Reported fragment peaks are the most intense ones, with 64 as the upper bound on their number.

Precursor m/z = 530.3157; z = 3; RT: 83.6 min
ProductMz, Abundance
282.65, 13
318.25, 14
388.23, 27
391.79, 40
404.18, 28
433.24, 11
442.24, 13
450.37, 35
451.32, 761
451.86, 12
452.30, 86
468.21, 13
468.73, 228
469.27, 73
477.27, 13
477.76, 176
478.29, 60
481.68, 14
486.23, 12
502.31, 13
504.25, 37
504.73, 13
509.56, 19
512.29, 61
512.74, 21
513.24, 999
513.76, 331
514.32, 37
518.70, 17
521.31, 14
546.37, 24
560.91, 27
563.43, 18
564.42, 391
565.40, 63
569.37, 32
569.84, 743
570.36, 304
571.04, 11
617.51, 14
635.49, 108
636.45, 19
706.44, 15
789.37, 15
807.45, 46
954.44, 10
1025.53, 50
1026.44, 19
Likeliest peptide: [TMTpro]-TGGWTFALK[TMTpro] (0.99)
Mods: a TMTpro tag on the N-terminus and a TMTpro tag on K9
Chemical formula: C63[13C]14H119N13[15N]4O18
Calculated monoisotopic mass: 1587.9270 Da
Matched intensity: 74%
Source protein: Uncharacterized protein (KY5_7844c, A0A291QMT0)
Protein positions: 49-57
Species: Streptomyces formicae
Neutral mass: 1587.925 Da
Order not shown by the fragments: T1-W4
Assignments: 391.79 y4++ | 404.18 b5++ | 451.32 y1 | 468.73 b6-H2O++ | 477.76 b6++ | 504.25 b7-H2O++ | 513.24 b7++ | 546.37 y2-H2O | 560.91 b8-H2O++ | 564.42 y2 | 565.40 y2 isotope | 569.84 b8++ | 635.49 y3 | 636.45 y3 isotope | 706.44 b4 | 807.45 b5 | 1025.53 b7 | 1026.44 b7 isotope

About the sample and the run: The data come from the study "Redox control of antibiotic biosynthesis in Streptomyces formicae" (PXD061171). Taxonomy: Streptomyces formicae. Sample details: material: whole-cell biomass; medium: SFM agar; time: 5 days growth. Protease used: trypsin. The mass spectrometer used was Orbitrap Eclipse, with CID as the fragmentation method. Fragments were measured at unit resolution, so match them within 0.5 m/z.